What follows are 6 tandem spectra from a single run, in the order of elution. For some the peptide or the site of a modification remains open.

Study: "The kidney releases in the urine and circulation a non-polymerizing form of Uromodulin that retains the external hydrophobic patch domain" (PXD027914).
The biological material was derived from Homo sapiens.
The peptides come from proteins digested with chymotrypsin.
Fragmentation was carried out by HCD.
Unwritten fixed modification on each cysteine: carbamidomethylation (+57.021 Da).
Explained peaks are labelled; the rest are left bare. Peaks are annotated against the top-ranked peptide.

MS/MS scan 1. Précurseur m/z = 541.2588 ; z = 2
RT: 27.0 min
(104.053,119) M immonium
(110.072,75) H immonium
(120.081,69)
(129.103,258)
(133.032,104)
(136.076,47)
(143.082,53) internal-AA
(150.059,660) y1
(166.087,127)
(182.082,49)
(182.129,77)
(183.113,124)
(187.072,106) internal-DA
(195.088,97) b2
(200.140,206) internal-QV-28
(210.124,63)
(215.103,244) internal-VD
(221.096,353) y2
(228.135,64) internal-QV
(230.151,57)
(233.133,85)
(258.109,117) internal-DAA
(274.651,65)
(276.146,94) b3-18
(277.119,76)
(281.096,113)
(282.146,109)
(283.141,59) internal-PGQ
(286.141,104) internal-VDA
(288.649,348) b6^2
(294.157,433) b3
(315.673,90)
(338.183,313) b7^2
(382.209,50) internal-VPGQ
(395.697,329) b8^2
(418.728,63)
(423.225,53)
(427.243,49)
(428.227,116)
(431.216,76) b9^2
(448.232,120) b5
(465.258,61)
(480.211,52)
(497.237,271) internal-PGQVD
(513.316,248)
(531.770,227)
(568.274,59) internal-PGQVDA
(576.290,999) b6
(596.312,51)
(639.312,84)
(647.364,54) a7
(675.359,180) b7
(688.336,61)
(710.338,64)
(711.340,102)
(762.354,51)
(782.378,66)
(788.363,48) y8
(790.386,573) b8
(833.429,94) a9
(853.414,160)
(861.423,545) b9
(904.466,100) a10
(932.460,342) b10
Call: HGVPGQVDAAM (almost certain, 99%)

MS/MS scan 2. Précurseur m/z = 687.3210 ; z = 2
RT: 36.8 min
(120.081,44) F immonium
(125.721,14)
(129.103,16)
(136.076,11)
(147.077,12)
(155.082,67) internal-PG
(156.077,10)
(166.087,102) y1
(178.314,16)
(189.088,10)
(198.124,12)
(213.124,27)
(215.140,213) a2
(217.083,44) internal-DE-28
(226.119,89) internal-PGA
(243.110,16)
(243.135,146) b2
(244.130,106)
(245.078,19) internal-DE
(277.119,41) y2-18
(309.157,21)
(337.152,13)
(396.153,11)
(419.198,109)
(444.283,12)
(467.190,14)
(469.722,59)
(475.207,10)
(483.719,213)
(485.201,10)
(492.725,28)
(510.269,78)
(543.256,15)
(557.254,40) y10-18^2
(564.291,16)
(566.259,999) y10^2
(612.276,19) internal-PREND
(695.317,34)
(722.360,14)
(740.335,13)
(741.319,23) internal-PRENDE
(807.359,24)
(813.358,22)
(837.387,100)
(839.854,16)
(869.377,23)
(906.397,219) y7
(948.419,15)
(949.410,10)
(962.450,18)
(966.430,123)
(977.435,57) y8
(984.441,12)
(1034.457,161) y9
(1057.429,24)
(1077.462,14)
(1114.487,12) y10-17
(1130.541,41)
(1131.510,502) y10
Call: IEPGAPRENDEF (highly likely, 90%)

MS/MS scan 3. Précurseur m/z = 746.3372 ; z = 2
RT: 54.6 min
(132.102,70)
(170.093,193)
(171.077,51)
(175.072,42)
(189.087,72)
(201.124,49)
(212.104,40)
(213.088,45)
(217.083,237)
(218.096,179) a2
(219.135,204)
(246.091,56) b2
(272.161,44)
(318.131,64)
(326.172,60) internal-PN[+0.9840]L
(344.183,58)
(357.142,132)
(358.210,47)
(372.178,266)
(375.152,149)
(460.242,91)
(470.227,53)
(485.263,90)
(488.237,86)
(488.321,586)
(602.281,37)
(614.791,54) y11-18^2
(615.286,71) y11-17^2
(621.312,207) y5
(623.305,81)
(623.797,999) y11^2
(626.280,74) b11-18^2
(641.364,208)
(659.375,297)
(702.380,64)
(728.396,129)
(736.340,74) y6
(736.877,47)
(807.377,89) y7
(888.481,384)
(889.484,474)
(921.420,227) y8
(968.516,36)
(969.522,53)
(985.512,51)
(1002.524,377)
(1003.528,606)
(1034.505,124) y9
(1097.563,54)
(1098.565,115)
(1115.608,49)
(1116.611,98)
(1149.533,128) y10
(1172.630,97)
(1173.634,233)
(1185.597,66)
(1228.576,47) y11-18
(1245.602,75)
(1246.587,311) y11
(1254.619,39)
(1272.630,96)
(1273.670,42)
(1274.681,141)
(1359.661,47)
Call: NMPN[+0.9840]LNADQRNGF (almost certain, 99%)

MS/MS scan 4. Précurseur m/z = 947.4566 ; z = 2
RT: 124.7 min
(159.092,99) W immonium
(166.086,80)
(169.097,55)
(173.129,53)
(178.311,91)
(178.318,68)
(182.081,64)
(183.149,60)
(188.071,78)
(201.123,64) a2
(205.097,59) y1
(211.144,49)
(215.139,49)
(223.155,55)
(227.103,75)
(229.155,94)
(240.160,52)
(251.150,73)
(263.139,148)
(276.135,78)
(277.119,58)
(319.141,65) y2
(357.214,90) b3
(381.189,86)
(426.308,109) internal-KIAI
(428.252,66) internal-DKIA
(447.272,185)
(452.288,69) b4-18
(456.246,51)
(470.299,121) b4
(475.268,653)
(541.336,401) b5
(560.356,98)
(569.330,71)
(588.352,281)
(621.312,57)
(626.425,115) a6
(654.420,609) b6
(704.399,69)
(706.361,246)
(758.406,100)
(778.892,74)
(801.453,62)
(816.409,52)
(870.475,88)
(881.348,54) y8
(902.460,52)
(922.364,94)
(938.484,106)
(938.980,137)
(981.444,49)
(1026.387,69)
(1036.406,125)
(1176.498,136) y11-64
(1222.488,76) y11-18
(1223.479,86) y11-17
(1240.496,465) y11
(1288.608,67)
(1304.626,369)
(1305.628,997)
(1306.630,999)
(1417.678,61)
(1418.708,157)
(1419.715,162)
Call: LDKIAIPDFGTGAM[+15.9949]ENW (highly likely, 90%)

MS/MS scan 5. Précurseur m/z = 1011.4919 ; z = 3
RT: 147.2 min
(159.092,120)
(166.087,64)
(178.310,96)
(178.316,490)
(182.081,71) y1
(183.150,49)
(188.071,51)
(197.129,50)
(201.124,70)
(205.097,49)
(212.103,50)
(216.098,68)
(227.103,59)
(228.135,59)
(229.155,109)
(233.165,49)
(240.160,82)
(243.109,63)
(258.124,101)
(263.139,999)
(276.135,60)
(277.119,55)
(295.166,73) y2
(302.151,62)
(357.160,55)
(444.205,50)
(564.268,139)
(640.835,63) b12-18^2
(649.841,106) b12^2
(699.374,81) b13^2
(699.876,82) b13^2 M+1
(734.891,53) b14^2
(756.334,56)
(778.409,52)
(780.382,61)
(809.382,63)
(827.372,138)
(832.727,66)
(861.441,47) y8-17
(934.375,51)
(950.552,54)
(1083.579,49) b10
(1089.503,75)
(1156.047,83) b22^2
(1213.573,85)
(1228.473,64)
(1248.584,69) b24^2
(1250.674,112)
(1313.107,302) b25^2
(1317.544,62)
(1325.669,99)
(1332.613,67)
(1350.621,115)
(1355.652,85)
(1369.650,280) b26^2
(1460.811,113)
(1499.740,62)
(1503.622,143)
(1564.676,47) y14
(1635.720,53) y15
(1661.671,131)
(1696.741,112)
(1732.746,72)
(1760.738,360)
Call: TPQTRLGETVSQVAAEDFDSGVNAELIY plus a sodium ion in place of a proton (+21.982 Da), site not determined (about even, 40%)

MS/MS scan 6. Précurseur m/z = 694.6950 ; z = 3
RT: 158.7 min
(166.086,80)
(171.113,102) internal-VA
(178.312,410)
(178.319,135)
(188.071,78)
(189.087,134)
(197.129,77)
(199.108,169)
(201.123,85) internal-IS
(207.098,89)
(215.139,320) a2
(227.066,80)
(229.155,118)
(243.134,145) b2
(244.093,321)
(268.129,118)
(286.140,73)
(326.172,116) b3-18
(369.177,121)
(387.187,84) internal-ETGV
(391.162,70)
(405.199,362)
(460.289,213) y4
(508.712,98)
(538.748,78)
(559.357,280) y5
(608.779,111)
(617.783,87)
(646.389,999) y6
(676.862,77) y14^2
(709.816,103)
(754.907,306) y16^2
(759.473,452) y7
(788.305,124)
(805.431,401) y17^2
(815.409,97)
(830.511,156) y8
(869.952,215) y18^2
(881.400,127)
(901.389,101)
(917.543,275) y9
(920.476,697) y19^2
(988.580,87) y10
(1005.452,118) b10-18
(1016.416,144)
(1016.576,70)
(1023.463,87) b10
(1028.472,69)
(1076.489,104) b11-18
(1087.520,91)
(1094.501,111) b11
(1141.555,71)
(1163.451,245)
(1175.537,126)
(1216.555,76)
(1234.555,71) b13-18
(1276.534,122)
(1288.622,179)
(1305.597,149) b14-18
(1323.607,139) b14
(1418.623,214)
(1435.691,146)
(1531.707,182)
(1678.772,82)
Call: ELTETGVEAAAASAISVARTL, carrying a sodium ion in place of a proton (+21.982 Da) at an undetermined site (highly likely, 90%)